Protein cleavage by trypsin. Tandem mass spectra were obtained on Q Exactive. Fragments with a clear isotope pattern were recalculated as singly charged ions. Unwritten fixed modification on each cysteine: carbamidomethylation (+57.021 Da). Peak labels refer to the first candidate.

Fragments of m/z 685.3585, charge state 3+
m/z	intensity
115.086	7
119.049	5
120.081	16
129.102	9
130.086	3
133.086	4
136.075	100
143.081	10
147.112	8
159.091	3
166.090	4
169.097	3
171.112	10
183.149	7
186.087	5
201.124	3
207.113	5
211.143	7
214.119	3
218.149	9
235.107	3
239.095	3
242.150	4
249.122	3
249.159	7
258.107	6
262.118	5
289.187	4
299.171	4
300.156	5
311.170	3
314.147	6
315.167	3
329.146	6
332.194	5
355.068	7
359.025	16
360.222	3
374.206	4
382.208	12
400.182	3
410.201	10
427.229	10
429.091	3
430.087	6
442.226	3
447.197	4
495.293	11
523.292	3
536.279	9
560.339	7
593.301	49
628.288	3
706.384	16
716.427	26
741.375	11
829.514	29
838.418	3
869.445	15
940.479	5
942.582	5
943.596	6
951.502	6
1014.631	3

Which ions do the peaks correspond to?
y1: 147.112
y2: 218.149
y3: 332.194
y5: 536.279
y6: 593.301
y7: 706.384
y8: 869.445
y9: 940.479
b2: 143.081
b3: 214.119
b4: 329.146
b5: 400.182
b7: 628.288
b8: 741.375
b9: 838.418
b10: 951.502
y1-H2O: 129.102
y1-NH3: 130.086
y2-NH3: 201.124
y3-NH3: 315.167
a2: 115.086
internal-LG: 171.112
internal-LP-CO: 183.149
internal-NA: 186.087
internal-YA-CO: 207.113
internal-LP: 211.143
internal-YA: 235.107
internal-AAD: 258.107
internal-FN: 262.118
internal-DAL: 300.156
internal-PLY: 374.206
Imm-F: 120.081
Imm-Y: 136.075

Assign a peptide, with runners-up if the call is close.
AAADALDLPLYAYLGGFNAK
Reliability: secure, 99%

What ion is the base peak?
What appears at m/z 136.075 is Imm-Y, namely the immonium ion of tyrosine.

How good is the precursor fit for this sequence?
The deviation from the calculated m/z of 685.3580 is +0.8 ppm.